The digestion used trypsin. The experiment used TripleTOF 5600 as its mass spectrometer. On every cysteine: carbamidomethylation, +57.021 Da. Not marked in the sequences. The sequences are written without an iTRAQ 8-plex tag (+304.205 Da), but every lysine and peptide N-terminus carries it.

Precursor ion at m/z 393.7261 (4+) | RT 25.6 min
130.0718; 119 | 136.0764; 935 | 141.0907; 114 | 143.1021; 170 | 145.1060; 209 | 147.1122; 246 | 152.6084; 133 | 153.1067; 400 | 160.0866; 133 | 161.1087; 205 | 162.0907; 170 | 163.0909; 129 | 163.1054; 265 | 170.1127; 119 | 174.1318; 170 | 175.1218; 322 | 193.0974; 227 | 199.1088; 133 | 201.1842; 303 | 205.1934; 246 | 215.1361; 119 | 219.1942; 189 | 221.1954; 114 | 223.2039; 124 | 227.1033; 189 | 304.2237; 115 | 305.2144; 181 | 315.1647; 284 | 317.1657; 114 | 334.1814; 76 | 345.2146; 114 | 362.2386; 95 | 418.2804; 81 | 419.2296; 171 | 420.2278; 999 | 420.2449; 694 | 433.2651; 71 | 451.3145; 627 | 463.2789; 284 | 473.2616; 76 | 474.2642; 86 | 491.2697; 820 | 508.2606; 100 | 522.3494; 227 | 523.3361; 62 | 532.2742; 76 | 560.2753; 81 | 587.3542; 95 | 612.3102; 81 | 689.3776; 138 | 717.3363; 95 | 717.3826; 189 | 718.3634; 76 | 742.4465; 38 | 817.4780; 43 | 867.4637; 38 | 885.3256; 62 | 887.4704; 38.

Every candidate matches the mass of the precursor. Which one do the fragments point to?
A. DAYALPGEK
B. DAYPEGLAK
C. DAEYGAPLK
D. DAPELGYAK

D

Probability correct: 0.99
Matched peaks:
ion	m/z
immonium Y	136.0764
b2	491.2697
b1	420.2449
y1	451.3145
a2	463.2789
y2	522.3494
b4	717.3826
b2-H2O	473.2616
y4	742.4465
b6	887.4704